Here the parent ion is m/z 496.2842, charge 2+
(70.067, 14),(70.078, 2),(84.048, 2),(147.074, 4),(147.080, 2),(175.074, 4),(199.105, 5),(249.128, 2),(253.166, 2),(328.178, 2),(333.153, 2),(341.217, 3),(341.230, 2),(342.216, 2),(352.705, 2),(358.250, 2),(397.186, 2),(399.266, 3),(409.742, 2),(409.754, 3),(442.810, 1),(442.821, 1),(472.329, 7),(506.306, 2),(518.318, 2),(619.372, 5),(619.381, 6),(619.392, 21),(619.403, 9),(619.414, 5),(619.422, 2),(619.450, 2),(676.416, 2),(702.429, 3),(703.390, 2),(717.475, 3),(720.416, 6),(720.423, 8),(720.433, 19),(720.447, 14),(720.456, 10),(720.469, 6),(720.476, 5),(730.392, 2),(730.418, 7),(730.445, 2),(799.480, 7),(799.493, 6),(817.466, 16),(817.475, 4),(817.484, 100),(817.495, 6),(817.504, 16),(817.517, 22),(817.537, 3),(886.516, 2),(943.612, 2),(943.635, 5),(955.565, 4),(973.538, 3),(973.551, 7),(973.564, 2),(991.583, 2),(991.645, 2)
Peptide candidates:
- SSPTFLRAL, confident, 99%
PTMs: none; Theoretical neutral mass: 990.5498 Da; Order taken from the database: L6-L9
Identified fragments: 619.392 y_5; 720.447 y_6; 70.067 imm. P; 799.480 y_7-H2O; 472.329 y_4; 817.495 y_7; 175.074 b_2; 147.074 a_2; 702.429 y_6-H2O; 342.216 y_3-NH3; 341.230 y_3-H2O; 886.516 y_8-H2O

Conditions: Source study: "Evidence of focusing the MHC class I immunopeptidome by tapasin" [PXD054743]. Sample source (organism): Homo sapiens. The study asks whether the peptide-editing chaperone tapasin focuses the MHC class I peptide repertoire toward high-affinity ligands. MHC class I peptides were eluted from 721.220 cells engineered to express tapasin and one of three closely related allomorphs: HLA-B*44:02 (tapasin dependent), HLA-B*44:05 (tapasin independent) or HLA-B*44:05 W147A (tapasin dependent). The peptides of each line were fractionated into pools and analysed by mass spectrometry. Experimental condition: strain: LCL 721.220; material: B-lymphoblast cell line; genotype: HLA-B*44:05 with tapasin; extract: MHC class I immunoaffinity purified peptides, acid eluted; fraction: 4. The peptides went into the measurement without being digested by a protease. MS/MS acquired on TripleTOF 5600.